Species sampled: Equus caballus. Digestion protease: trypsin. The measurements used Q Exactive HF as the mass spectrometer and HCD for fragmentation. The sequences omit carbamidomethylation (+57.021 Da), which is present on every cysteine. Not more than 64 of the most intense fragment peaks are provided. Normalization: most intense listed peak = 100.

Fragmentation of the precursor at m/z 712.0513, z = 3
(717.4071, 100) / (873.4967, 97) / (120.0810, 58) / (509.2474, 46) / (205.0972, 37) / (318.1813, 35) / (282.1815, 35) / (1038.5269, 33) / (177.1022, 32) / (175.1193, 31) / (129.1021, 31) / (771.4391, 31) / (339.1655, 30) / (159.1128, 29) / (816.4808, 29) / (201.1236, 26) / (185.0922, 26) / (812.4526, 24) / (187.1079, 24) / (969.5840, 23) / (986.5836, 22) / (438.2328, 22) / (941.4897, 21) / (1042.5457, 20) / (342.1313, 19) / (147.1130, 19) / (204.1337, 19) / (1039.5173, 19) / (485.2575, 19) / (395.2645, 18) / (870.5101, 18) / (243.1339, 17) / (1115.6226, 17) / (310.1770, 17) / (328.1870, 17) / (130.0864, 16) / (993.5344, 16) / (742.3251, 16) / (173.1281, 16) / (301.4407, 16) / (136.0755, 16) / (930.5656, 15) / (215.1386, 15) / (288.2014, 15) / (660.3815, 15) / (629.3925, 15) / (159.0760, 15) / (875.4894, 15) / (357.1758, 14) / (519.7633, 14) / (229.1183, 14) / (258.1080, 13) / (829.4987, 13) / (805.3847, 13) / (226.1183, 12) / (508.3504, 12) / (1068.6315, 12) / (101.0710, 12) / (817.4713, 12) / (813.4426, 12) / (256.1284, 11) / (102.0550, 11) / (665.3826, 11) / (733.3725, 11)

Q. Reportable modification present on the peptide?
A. No, none.

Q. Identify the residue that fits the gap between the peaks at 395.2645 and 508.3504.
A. The gap comes to 113.0859. The residue that fits is leucine or isoleucine (L/I), residue mass 113.0841.

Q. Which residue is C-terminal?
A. Lysine (K)

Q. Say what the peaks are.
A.
102.0550 → imm. E
120.0810 → imm. F
129.1021 → y1-H2O+
130.0864 → y1-NH3+
136.0755 → imm. Y
147.1130 → y1+
282.1815 → b3+
310.1770 → y2+
342.1313 → internal PED
395.2645 → b4+
508.3504 → b5+
665.3826 → y5+
805.3847 → y14-NH3++
812.4526 → y6+
941.4897 → y7+
993.5344 → b10+
1042.5457 → y8+

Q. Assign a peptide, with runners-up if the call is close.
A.
  APIILGSPEDVTEFLELYK, very strong, 99%
Probable co-eluting peptide: GFLFGPSLAQELGVGCVLIR [z=3] - y1+ 175.1193, b2+ 205.0972, y2+ 288.2014, b3+ 318.1813, y6+ 717.4071, y7+ 816.4808, y8+ 873.4967, y9+ 986.5836, y10+ 1115.6226